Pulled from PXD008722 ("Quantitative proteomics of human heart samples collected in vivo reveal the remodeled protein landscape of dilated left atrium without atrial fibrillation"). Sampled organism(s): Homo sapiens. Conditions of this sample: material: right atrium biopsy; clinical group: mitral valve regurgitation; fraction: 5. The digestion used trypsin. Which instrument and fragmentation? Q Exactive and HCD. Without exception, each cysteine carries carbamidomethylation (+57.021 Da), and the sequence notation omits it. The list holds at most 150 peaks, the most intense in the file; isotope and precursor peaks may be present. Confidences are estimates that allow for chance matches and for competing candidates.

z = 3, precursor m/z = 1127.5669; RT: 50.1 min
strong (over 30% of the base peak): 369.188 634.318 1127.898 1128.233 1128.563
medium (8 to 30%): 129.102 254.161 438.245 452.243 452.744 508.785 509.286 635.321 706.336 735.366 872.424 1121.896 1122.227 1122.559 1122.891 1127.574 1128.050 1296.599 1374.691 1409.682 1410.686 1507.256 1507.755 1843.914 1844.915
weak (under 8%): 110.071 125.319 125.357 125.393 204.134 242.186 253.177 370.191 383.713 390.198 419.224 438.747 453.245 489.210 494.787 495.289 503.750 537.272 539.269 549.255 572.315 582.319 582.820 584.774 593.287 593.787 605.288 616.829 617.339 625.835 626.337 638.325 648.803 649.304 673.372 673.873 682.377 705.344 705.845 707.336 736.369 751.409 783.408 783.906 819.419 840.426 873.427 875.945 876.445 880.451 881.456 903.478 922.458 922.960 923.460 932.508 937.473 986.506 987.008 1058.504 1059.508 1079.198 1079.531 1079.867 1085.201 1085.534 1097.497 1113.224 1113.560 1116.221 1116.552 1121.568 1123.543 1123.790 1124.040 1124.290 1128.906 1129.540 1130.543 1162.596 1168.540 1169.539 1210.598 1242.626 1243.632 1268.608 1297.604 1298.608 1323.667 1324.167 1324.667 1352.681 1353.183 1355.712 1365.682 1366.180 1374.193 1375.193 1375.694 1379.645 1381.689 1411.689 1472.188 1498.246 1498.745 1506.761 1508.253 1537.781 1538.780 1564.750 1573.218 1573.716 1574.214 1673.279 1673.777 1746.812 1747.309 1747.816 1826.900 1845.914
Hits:
1. RPDPATIEGCAQLKPNNYLLAWHTPFNEK - 99%
Calculated monoisotopic mass: 3379.6772 Da; Precursor mass error: +0.5 ppm; From protein: Inactive ADP-ribosyltransferase ARH2 (ADPRHL1, Q8NDY3); Position in protein: 98-126; Species: Homo sapiens
Matched peaks:
* 110.071 = immonium H
* 129.102 = y1-H2O
* 242.186 = internal LK
* 254.161 = b2
* 369.188 = b3
* 370.191 = b3 M+1
* 390.198 = y3
* 489.210 = internal PNNY
* 509.286 = a5
* 537.272 = b5
* 549.255 = b10++
* 584.774 = b11++
* 634.318 = y5
* 635.321 = y5 M+1
* 638.325 = b6
* 648.803 = b12++
* 649.304 = b12++ M+1
* 705.344 = b13++
* 705.845 = b13++ M+1
* 735.366 = y6
* 736.369 = y6 M+1
* 751.409 = b7
* 872.424 = y7
* 873.427 = y7 M+1
* 880.451 = b8
* 881.456 = b8 M+1
* 922.458 = y15++
* 922.960 = b17-H2O++
* 923.460 = b17-H2O++ M+1
* 937.473 = b9
* 986.506 = y16++
* 987.008 = y16++ M+1
* 1058.504 = y8
* 1059.508 = y8 M+1
* 1097.497 = b10
* 1121.568 = p-H2O+++
* 1121.896 = p-NH3+++
* 1122.227 = p-NH3+++ M+1
* 1122.559 = p-NH3+++ M+2
* 1122.891 = p-NH3+++ M+3
* 1129.540 = y9
* 1130.543 = y9 M+1
* 1168.540 = b11
* 1169.539 = b11 M+1
* 1242.626 = y10
* 1243.632 = y10 M+1
* 1268.608 = a12
* 1296.599 = b12
* 1297.604 = b12 M+1
* 1298.608 = b12 M+2
* 1323.667 = b23++
* 1324.167 = b23++ M+1
* 1324.667 = b23++ M+2
* 1355.712 = y11
* 1365.682 = b24-NH3++
* 1366.180 = b24-NH3++ M+1
* 1374.193 = b24++
* 1381.689 = a13
* 1409.682 = b13
* 1410.686 = b13 M+1
* 1411.689 = b13 M+2
* 1498.246 = y26-NH3++
* 1498.745 = y26-NH3++ M+1
* 1506.761 = y26++
* 1537.781 = b14
* 1538.780 = b14 M+1
* 1843.914 = y15
* 1844.915 = b17-H2O
* 1845.914 = b17-H2O M+1